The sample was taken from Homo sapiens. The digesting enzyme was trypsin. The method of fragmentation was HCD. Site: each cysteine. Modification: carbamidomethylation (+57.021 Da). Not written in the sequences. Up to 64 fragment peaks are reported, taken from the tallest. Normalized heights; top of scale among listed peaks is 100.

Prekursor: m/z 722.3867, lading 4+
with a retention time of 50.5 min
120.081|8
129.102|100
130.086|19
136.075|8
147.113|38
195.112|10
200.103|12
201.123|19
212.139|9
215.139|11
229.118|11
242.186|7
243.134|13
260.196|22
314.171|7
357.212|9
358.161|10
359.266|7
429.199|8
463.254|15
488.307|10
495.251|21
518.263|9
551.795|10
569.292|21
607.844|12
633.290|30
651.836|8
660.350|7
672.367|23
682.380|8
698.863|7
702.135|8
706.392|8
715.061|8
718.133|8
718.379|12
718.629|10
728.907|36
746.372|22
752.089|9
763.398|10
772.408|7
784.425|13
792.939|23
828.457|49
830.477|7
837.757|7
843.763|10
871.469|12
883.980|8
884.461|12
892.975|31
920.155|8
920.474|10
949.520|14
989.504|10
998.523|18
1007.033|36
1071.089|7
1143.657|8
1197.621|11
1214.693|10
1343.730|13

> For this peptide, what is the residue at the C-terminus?
K = lysine.

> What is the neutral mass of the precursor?
The value is 2885.518 Da, the product of (m/z − 1.00728) and 4.

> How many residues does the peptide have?
Number of residues: 25.

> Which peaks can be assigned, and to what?
147.113 (y1 +K), 260.196 (y2 +I), 359.266 (y3 +V), 488.307 (y4 +E), 830.477 (y7 +ARD), 1143.657 (y10 +ANK), 1214.693 (y11 +A), 607.844 (y11(2+)), 1343.730 (y12 +E), 672.367 (y12(2+)), 728.907 (y13(2+) +I), 792.939 (y14(2+) +Q), 828.457 (y15(2+) +A), 892.975 (y16(2+) +E), 949.520 (y17(2+) +L), 1007.033 (y18(2+) +D), 1071.089 (y19(2+) +K), 752.089 (y20(3+) +L), 920.155 (y24(3+)), 518.263 (b4), 633.290 (b5 +D), 746.372 (b6 +L), 989.504 (b8 +KD), 495.251 (b8(2+)), 551.795 (b9(2+) +L), 651.836 (b11(2+) +EA), 772.408 (b13(2+) +QI), 129.102 (y1-18), 130.086 (y1-17), 242.186 (y2-18), 784.425 (y14-17(2+)), 883.980 (y16-18(2+)), 884.461 (y16-17(2+)), 998.523 (y18-17(2+)), 212.139 (b2-64), 569.292 (b5-64), 682.380 (b6-64), 763.398 (b13-18(2+)), 718.379 (a6), 706.392 (precursor-64(4+)), 718.133 (precursor-17(4+)), 200.103 (internal AQ), 201.123 (internal ID-28), 215.139 (internal EI-28), 229.118 (internal ID), 243.134 (internal EI), 314.171 (internal LEA), 357.212 (internal DLK), 358.161 (internal EID), 429.199 (internal DLEA)

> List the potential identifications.
KM[Oxidation]EIDLKDLEAQIEAANKARDEVIK
Confidence: 99%
Also possible: none in contention

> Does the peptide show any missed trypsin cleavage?
Cleavage was missed after K1, K7, K18 and R20, for a total of 4.

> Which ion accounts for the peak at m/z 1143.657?
m/z 1143.657 is y10: the last 10 residues (ANKARDEVIK), charge 1+.

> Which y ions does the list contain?
y1, y2, y3, y4, y7, y10, y11, y12, y13, y14, y15, y16, y17, y18, y19, y20 and y24.